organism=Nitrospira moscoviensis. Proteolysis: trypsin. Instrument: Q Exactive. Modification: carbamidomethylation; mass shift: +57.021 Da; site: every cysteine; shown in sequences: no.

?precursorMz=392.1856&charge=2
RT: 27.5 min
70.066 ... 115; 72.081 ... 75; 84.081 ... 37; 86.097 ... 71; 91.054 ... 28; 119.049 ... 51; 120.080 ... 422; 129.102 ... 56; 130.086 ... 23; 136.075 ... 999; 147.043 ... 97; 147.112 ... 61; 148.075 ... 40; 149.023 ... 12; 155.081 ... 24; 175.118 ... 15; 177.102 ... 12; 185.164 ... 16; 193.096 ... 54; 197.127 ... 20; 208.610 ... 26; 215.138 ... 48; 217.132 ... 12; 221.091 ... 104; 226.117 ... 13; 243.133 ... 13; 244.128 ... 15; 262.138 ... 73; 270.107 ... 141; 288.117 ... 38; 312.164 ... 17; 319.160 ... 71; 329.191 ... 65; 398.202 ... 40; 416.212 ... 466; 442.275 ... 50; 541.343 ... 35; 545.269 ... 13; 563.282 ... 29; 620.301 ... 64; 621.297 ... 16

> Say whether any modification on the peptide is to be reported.
No.

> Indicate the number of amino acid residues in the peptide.
7 residues in total.

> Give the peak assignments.
136.075: Imm-Y; 416.212: y4; 120.080: Imm-F; 270.107: int. PGD; 70.066: Imm-P; 221.091: b2; 262.138: y2; 319.160: y3; 620.301: y6; 147.112: y1; 129.102: y1-H2O; 193.096: a2; 398.202: y4-H2O; 84.081: Imm-K-NH3; 563.282: y5; 208.610: y4(2+); 155.081: int. PG; 130.086: y1-NH3; 244.128: y2-H2O; 545.269: y5-H2O

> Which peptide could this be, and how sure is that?
YGFPGDK [99%]

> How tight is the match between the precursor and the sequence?
The m/z calculates to 392.1872, so the error is -4.2 ppm.

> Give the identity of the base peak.
m/z 136.075 = Imm-Y; the immonium ion of tyrosine.